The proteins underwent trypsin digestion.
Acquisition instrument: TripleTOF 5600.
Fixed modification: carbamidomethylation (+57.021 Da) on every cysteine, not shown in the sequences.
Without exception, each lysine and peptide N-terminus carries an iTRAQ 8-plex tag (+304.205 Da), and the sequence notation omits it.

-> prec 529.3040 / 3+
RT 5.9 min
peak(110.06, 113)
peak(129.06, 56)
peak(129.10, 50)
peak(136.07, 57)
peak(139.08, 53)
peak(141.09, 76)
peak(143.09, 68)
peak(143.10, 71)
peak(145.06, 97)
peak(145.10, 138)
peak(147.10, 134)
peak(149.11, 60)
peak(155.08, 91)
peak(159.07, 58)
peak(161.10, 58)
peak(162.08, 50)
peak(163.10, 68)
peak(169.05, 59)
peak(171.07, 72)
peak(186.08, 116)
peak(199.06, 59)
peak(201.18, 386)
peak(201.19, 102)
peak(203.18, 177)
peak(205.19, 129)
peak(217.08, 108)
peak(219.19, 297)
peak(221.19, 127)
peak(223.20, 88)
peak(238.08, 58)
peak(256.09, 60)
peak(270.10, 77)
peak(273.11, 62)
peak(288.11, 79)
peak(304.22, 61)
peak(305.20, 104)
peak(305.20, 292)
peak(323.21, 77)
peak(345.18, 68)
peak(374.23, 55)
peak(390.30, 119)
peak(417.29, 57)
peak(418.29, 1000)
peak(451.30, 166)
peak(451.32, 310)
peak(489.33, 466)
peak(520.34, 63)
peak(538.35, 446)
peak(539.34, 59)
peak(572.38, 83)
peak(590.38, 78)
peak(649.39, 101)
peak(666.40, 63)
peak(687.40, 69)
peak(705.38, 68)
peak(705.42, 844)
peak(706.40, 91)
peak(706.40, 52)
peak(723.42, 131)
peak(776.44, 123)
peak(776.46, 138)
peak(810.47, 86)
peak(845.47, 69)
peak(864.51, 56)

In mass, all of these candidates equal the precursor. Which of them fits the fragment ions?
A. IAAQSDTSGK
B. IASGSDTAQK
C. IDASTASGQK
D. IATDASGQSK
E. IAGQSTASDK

D: IATDASGQSK. b and y ions matched to peaks: 3 for A, 3 for B, 3 for C, 10 for D and 3 for E.

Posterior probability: 99%
Peak assignments: 418.29: b1, 705.42: b4, 489.33: b2, 538.35: y2, 451.32: y1, 723.42: y4, 776.44: b5, 390.30: a1, 649.39: y3-NH3, 810.47: y5, 572.38: b3-H2O, 590.38: b3, 687.40: b4-H2O, 845.47: b6-H2O, 520.34: y2-H2O, 666.40: y3, 706.40: y4-NH3